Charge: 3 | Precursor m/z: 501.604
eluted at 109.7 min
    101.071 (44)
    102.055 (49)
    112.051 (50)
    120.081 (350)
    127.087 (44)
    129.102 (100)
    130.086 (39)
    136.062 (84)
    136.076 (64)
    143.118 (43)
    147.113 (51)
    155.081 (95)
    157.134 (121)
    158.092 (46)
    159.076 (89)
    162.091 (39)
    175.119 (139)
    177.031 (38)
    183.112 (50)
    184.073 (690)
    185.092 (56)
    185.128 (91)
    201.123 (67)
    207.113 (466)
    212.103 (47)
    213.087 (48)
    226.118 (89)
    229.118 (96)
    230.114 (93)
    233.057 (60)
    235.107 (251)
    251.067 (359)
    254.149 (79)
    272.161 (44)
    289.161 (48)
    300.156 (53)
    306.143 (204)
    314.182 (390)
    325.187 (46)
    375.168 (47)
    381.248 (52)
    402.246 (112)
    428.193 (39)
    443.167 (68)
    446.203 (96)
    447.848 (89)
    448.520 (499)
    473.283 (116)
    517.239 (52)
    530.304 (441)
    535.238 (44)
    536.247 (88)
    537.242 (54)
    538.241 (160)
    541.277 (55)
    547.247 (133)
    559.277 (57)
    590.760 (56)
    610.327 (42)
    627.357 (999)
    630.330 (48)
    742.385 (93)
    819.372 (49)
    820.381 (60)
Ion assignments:
120.081  imm(F)
127.087  int PG-CO
155.081  int PG
157.134  int AL-CO
158.092  y1-NH3
159.076  int SA
175.119  y1
183.112  int LS-H2O
185.092  int DP-CO
185.128  int AL
201.123  int LS
207.113  a2
212.103  int SAA-H2O
213.087  int DP
226.118  int PGA
229.118  int LD
230.114  int SAA
235.107  b2
254.149  int ALS-H2O
272.161  int ALS
289.161  y2
300.156  int ALD
306.143  b3
314.182  y6 2+
402.246  y3
473.283  y4
530.304  y5
610.327  y6-NH3
627.357  y6
630.330  b7-H2O
742.385  y7
First choice: SFALSAALDPGALNR
How sure: very strong
Modifications: none
Monoisotopic mass: 1501.7889 Da
Explained intensity: 59%
Cleavages seen: 9 of 14
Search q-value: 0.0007
From protein: Uncharacterized protein (D9Q98_000265, A0A9D4TXW2)
Protein positions: 201-215
Neutral mass: 1501.790 Da

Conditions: Species: Chlorella vulgaris. Pellets bead-homogenised in TRIS/NaCl/TCEP buffer with CHAPS rinse; acetone precipitation, TCEP reduction, iodoacetamide alkylation, trypsin digestion, C18 stage-tip desalting; nano-LC reversed-phase C18 245 min gradient on Q Exactive, DDA Top10 HCD, label-free. Experimental condition: material: whole cells; treatment: spark discharge; extract: pellet; time: directly processed. Protease: trypsin. Fragmentation by HCD; spectra measured on Q Exactive.